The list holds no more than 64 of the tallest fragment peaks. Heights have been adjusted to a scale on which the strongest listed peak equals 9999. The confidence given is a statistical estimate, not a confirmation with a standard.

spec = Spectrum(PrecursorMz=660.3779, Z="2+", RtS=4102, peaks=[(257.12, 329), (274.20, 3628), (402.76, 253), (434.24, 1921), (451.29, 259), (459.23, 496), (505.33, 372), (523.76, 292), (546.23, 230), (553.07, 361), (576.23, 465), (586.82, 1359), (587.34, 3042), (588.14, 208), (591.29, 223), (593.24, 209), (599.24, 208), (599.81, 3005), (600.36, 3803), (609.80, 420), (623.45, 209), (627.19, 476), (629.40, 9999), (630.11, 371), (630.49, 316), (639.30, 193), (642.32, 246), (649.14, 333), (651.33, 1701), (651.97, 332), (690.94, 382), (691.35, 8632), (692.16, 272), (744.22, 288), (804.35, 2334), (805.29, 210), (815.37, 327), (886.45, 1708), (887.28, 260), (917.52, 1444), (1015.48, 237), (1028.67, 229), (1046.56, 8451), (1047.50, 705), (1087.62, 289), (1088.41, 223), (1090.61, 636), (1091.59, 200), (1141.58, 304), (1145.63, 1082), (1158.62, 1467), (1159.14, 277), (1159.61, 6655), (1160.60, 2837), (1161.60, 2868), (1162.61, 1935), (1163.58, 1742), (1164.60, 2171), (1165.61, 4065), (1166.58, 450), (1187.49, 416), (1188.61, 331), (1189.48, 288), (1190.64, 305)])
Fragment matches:
274.20 y2 +VR
629.40 y5 +LLE
815.37 y7 +AD
886.45 y8 +A
434.24 b1 +[TMTpro]-E
505.33 b2 +A
576.23 b3 +A
691.35 b4 +D
804.35 b5 +L
917.52 b6 +L
1046.56 b7 +E
1145.63 b8 +V
257.12 y2-NH3
1028.67 b7-H2O
651.33 parent-H2O^2
692.16 b4 iso1
805.29 b5 iso1
887.28 y8 iso1
1047.50 b7 iso1
Matches:
1. [TMTpro]-EAADLLEVR (confidence 99%)
Error: -0.4 ppm
Bonds covered: 8 of 8
Measured neutral mass: 1318.741 Da

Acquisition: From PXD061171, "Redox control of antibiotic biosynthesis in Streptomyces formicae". Derived from Streptomyces formicae. Sample details: material: whole-cell biomass; medium: SFM agar; time: 5 days growth. The digestion used trypsin. Instrument used: Orbitrap Eclipse. Fragmentation used: CID. Fragments were measured at unit resolution, so match them within 0.5 m/z.